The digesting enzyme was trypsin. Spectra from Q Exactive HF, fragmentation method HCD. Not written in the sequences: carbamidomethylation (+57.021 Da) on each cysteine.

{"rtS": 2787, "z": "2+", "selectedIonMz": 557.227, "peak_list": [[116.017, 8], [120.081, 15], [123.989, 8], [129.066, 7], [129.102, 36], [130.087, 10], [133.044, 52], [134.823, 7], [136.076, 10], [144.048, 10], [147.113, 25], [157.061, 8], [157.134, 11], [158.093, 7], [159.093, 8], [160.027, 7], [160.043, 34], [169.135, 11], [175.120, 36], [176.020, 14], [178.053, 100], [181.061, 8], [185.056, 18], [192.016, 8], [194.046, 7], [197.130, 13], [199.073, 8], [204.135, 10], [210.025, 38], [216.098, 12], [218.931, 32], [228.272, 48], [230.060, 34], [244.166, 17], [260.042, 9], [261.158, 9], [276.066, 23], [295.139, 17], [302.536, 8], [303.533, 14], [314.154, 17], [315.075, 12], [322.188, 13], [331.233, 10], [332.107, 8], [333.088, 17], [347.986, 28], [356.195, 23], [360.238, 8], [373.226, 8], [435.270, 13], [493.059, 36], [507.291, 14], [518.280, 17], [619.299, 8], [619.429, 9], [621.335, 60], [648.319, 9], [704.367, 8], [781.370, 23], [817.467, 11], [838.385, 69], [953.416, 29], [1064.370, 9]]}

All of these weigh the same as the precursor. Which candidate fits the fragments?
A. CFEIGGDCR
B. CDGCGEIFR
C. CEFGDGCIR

B, i.e. CDGCGEIFR. Per candidate, the matched b and y ions number 2 for A, 9 for B and 2 for C.

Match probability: 99%
Annotation:
838.385,y7
621.335,y5
133.044,a1
175.120,y1
953.416,y8
781.370,y6
276.066,b2
333.088,b3
120.081,immonium F
322.188,y2
435.270,y3
315.075,b3-H2O
158.093,y1-NH3